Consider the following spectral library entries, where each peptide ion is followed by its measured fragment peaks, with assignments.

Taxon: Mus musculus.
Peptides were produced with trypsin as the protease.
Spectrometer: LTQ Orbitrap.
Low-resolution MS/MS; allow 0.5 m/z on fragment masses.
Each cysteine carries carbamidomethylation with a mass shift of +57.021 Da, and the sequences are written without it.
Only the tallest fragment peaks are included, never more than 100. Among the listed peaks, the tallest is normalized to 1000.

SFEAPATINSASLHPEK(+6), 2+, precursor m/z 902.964
1442.4 [27]
1428.8 [59]
1427.4 [400]
1426.5 [288] <b14>
1410.6 [32]
1409.8 [35]
1408.3 [41]
1399.0 [33]
1398.0 [31]
1372.8 [30]
1371.6 [338]
1370.8 [630] <y13>
1370.2 [208]
1352.4 [71]
1291.4 [28]
1289.3 [38]
1273.7 [54] <y12>
1272.8 [47]
1271.6 [29] <b13-H2O>
1203.8 [45] <y11 iso1>
1202.7 [120] <y11>
1158.4 [22]
1103.4 [29]
1102.5 [99] <y10 iso1>
1101.5 [220] <y10>
1090.9 [26]
1089.8 [31]
1063.5 [58]
992.4 [104]
989.5 [102] <y9 iso1>
988.5 [339] <y9>
976.4 [35]
972.3 [30]
958.4 [23]
894.3 [53]
886.5 [49]
885.5 [345]
874.2 [115]
864.9 [40]
855.0 [29]
854.1 [30]
849.5 [25]
839.2 [27]
837.3 [26]
834.2 [27]
825.7 [24]
818.2 [37]
817.5 [81] <b8>
805.0 [78]
799.2 [124] <b8-H2O>
788.3 [58]
787.4 [66] <y7>
785.8 [194] <y15²⁺>
781.3 [42]
777.8 [35]
776.8 [30]
767.7 [30]
767.1 [23]
739.4 [27]
734.3 [26]
725.2 [60]
722.0 [204]
721.3 [266] <y14²⁺>
717.5 [26] <y6 iso1>
716.4 [118] <y6>
713.2 [35]
711.3 [24]
707.2 [46]
703.3 [49]
701.4 [37]
686.9 [48]
686.0 [1000] <y13²⁺>
677.5 [66]
676.9 [37]
668.1 [41]
654.6 [35]
641.5 [33]
640.2 [48]
636.4 [33]
631.9 [45]
610.3 [88]
581.5 [26]
573.4 [21]
566.9 [23]
565.4 [73]
547.4 [130]
541.1 [32]
538.5 [30]
527.2 [26]
516.4 [85] <y4>
505.4 [43]
498.7 [53]
480.2 [99]
436.2 [29] <b4 iso1>
435.2 [89] <b4>
380.3 [26] <y3 iso1>
379.3 [165] <y3>
364.2 [38] <b3>
348.5 [38]
292.2 [25]
Reliability: 0.99